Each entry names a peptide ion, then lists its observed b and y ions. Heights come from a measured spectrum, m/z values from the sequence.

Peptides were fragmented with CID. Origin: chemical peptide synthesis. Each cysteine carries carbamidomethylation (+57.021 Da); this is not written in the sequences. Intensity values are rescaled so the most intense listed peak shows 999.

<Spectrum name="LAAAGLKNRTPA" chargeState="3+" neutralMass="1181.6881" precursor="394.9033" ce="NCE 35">
<mz_values>185.13 256.17 428.75 464.27 499.79 535.31</mz_values>
<intensity_values>120 10 60 100 999 659</intensity_values>
<ion>"b_2" "b_3" "y_8++" "y_9++" "y_10++" "y_11++"</ion>
</Spectrum>

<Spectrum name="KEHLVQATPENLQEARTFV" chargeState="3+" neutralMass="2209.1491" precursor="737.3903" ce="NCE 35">
<mz_values>265.15 366.20 368.21 395.20 403.73 425.72 454.25 482.27 508.29 522.30 567.30 593.34 603.81 607.36 624.32 652.34 680.86 702.86 722.38 744.89 802.41 806.45 809.42 844.93 850.44 851.94 907.50 908.48 922.98 963.53 973.51 977.01 1004.55 1041.53 1047.04 1077.57 1133.59 1303.66</mz_values>
<intensity_values>59 29 29 59 59 147 441 29 118 206 176 382 59 235 264 999 999 206 441 29 206 147 500 353 588 323 558 294 529 88 823 59 29 59 529 118 59 176</intensity_values>
<ion>"y_2" "y_3" "b_6++" "b_3" "b_7++" "y_7++" "b_8++" "y_8++" "b_4" "y_4" "b_10++" "y_5" "y_10++" "b_5" "b_11++" "y_11++" "b_12++" "y_12++" "y_6" "b_13++" "y_14++" "b_7" "b_14++" "b_15++" "y_7" "y_15++" "b_8" "y_16++" "b_16++" "y_8" "b_17++" "y_17++" "b_9" "y_18++" "b_18++" "y_9" "b_10" "y_11"</ion>
</Spectrum>

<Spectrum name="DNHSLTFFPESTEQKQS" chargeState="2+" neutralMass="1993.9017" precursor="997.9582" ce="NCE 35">
<mz_values>362.20 367.14 454.17 481.72 490.26 567.25 590.78 619.30 638.29 664.31 668.30 688.81 714.84 720.35 753.33 771.38 807.38 815.37 817.36 881.41 883.42 936.43 940.44 945.44 962.44</mz_values>
<intensity_values>20 50 70 10 60 80 20 40 30 30 100 30 30 70 40 30 140 240 30 100 420 420 579 999 849</intensity_values>
<ion>"y_3" "b_3" "b_4" "b_8++" "y_4" "b_5" "y_10++" "y_5" "b_11++" "y_11++" "b_6" "b_12++" "y_12++" "y_6" "b_13++" "y_13++" "y_7" "b_7" "b_14++" "b_15++" "y_15++" "y_8" "y_16++" "b_16++" "b_8"</ion>
</Spectrum>

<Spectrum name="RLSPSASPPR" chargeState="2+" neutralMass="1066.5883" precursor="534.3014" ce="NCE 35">
<mz_values>175.12 270.19 271.16 272.17 306.68 307.67 350.19 356.19 357.22 369.22 398.72 399.71 447.25 454.28 456.26 527.29 541.31 612.35 614.33 699.38 711.38 796.43 798.41 893.48 911.49</mz_values>
<intensity_values>130 110 50 90 40 20 20 60 90 260 60 70 90 50 460 350 50 120 60 999 350 150 460 100 519</intensity_values>
<ion>"y_1" "b_2" "b_5++" "y_2" "b_6++" "y_6++" "b_7++" "y_7++" "b_3" "y_3" "b_8++" "y_8++" "b_9++" "b_4" "y_4" "y_5" "b_5" "b_6" "y_6" "b_7" "y_7" "b_8" "y_8" "b_9" "y_9"</ion>
</Spectrum>

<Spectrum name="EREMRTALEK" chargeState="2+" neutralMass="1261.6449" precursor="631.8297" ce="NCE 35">
<mz_values>415.19 494.26 546.23 558.78 561.32 567.31 702.34 848.47 977.51</mz_values>
<intensity_values>30 50 20 529 20 999 10 40 40</intensity_values>
<ion>"b_3" "b_8++" "b_4" "b_9++" "y_5" "y_9++" "b_5" "y_7" "y_8"</ion>
</Spectrum>